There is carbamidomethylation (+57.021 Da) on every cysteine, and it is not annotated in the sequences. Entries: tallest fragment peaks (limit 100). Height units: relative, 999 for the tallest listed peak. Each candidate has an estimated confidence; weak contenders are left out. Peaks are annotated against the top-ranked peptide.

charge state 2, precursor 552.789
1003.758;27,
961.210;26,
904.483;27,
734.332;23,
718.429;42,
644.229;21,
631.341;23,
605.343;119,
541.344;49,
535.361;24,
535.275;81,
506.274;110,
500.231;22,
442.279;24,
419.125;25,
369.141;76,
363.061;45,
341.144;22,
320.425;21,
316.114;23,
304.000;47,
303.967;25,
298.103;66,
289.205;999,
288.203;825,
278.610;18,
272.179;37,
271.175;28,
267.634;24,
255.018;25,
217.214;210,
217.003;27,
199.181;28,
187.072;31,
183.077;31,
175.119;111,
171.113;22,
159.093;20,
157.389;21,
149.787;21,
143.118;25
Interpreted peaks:
m/z 175.119: y1
m/z 288.203: y2
m/z 506.274: y4
m/z 605.343: y5
m/z 718.429: y6
m/z 904.483: y8
m/z 316.114: b3
m/z 500.231: b5
m/z 271.175: y2-NH3
m/z 442.279: y4-CH4SO
m/z 541.344: y5-CH4SO
m/z 183.077: b2-H2O
m/z 298.103: b3-H2O
m/z 369.141: b4-H2O
m/z 143.118: int(VA-CO)
m/z 171.113: int(VA)
m/z 187.072: int(AD)
Best match: EADALVAM(+15.99)LR
Assignment confidence: 99%
Mods: oxidation on M8 | Formula: C46H81N13O16S | Theoretical neutral mass: 1103.5645 Da | Matched intensity: 47% | Bonds covered: 7 of 9 | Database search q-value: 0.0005 | Source protein: L-threonine ammonia-lyase (LOC100331665, A0AC58H3C9)

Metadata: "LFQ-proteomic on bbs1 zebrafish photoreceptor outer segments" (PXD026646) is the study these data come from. Origin (species): Danio rerio. The sample: material: photoreceptor outer segments (retina); genotype: wild type sibling; time: adult, 5 months; extract: sucrose gradient enriched outer segments. Digestion of the proteins employed trypsin. These are HCD spectra acquired on Q Exactive HF.